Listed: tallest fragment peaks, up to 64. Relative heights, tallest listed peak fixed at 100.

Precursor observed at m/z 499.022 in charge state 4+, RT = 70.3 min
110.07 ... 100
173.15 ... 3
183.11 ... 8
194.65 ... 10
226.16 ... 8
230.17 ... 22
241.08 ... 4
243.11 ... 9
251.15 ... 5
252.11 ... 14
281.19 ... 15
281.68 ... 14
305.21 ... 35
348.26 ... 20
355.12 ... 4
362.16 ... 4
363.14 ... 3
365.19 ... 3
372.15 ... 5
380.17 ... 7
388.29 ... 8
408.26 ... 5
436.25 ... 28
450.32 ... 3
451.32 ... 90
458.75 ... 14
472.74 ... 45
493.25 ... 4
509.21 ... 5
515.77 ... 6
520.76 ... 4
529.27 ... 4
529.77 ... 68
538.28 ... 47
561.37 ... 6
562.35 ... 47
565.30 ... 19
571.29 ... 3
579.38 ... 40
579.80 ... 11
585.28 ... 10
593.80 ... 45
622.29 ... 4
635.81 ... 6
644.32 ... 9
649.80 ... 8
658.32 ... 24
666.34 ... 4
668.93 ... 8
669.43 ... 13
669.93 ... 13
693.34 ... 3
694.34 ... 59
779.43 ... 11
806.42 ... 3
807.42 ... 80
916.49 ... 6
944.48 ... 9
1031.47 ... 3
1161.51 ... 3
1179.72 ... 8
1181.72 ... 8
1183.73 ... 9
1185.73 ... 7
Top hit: [+304.2071]-MEELHNQEVQK[+304.2071] - 0.99
Mods: a TMTpro tag on the N-terminus and a TMTpro tag on K11
Elemental formula: C73[13C]14H143N19[15N]4O27S
Calculated mass: 1992.0596 Da
Matched intensity: 74%
Cleavages seen: 10 of 10
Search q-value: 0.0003
Residues whose order the peaks leave open: none
Peak labels: 110.07 immonium H, 451.32 y1, 807.42 b4, 529.77 b6^2+, 694.34 b3, 562.35 y2-NH3, 472.74 b5^2+, 593.80 b7^2+, 579.38 y2, 305.21 cleaved tag, 436.25 b1, 658.32 b8^2+, 565.30 b2, 252.11 internal HN, 281.68 y2-NH3^2+, 779.43 a4, 585.28 b7-NH3^2+, 944.48 b5, 243.11 internal NQ, 226.16 y1^2+, 649.80 b8-NH3^2+, 380.17 internal HNQ, 561.37 y2-H2O, 916.49 a5, 251.15 internal LH, 372.15 internal NQE, 509.21 internal HNQE, 408.26 a1, 666.34 a3, 520.76 b6-H2O^2+, 493.25 internal LHNQ, 365.19 internal LHN

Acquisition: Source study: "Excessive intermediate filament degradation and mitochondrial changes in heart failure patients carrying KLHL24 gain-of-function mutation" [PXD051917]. Sampled organism(s): Homo sapiens. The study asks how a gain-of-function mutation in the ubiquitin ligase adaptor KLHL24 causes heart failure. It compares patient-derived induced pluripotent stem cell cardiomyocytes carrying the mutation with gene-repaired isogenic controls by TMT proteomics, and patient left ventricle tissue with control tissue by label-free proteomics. Proteins were subjected to digestion with trypsin. Mass spectrometer Orbitrap Exploris 480, fragmentation HCD.